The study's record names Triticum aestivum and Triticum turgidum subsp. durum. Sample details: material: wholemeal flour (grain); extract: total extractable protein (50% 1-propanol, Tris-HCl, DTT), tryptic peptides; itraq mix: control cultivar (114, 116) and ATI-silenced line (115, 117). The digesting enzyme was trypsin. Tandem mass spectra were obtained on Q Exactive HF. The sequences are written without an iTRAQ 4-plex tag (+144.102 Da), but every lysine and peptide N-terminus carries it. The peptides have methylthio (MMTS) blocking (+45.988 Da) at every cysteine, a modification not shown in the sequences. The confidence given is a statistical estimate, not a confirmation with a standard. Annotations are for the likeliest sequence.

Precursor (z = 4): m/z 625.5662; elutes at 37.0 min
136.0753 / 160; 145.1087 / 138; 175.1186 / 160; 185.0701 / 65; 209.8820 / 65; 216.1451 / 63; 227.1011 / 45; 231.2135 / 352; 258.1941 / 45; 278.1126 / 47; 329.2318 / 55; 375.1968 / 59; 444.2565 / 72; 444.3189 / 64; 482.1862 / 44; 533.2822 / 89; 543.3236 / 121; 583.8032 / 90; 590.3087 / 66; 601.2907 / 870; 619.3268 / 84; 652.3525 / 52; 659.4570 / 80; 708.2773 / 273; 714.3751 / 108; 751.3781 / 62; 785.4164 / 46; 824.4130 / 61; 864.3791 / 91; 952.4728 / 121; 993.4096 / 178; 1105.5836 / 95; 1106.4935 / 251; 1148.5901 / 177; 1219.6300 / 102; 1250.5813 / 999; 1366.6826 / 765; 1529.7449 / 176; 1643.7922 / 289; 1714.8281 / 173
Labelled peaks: 175.1186 [y1 +R], 375.1968 [y3 +AE], 601.2907 [y5 +PE], 714.3751 [y6 +I], 785.4164 [y7 +A], 590.3087 [b4], 824.4130 [b6 +PH], 952.4728 [b7 +Q], 533.2822 [b8++ +I], 583.8032 [b9++ +T], 619.3268 [b10++ +A], 1366.6826 [b11 +E], 1529.7449 [b12 +Y], 1643.7922 [b13 +N], 1714.8281 [b14 +A], 1148.5901 [b9-H2O], 1219.6300 [b10-H2O], 227.1011 [int(PE)], 278.1126 [int(YN)], 136.0753 [imm Y], 145.1087 [intact tag]
Sequence: GM[Oxidation]LQPHQITAEYNAAIPEAER
ID confidence: secure, 99%
Calculated mass: 2498.2346 Da; Error: +0.5 ppm; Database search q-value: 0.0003; Measured neutral mass: 2498.236 Da; Order taken from the database: G1-Q4, P5-H6, P17-E18, A19-E20